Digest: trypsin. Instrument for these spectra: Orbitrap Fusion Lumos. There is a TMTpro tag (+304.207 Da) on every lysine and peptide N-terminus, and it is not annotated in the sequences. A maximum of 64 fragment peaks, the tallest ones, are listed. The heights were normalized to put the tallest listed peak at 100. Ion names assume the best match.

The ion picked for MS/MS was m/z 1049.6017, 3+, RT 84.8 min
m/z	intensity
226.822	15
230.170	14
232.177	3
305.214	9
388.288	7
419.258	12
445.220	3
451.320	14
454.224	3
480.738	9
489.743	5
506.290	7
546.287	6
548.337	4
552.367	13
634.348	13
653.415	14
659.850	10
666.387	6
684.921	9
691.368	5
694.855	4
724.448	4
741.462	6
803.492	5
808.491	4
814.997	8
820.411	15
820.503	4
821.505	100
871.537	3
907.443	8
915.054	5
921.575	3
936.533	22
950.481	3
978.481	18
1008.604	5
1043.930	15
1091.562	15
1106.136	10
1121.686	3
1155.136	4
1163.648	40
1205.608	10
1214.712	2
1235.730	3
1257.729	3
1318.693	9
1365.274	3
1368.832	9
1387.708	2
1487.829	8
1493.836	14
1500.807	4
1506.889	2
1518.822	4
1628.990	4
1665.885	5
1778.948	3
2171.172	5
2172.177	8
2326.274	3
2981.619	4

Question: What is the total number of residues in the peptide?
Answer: It contains 21 residues.

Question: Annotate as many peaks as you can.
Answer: y(1) (451.320), y(2) (552.367), y(3) (653.415), y(4) (724.448), y(5) (821.505), y(6) (936.533), y(7) (1368.832), y(7)++ (684.921), y(8)++ (741.462), y(9) (1628.990), y(9)++ (814.997), y(10)++ (871.537), y(11)++ (915.054), b(1) (419.258), b(2) (506.290), b(3) (634.348), b(4) (691.368), b(5) (820.411), b(6) (907.443), b(7) (978.481), b(8) (1091.562), b(9) (1205.608), b(10) (1318.693), b(13) (1665.885), b(14) (1778.948), b(15)++ (1106.136), b(16) (2326.274), b(16)++ (1163.648), y(5)-H2O (803.492), b(11)-H2O (1387.708), b(12)-H2O (1500.807), b(16)-NH3++ (1155.136), a(7) (950.481), precursor-NH3+++ (1043.930), internal-KD (548.337), internal-FLKD (808.491), intact tag (305.214)

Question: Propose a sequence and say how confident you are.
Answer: NSQGESALNLSLFLKDPATTK
Match probability: 0.99
Other candidates: nothing close

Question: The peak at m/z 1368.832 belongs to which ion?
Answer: m/z 1368.832 is identified as y(7), representing the last 7 residues (KDPATTK), charge 1+.

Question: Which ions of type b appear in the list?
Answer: b1, b2, b3, b4, b5, b6, b7, b8, b9, b10, b13, b14, b15 and b16.

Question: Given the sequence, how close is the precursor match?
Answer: Calculation gives m/z 1049.6008, hence an error of +0.9 ppm.

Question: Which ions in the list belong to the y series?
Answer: y1, y2, y3, y4, y5, y6, y7, y8, y9, y10 and y11.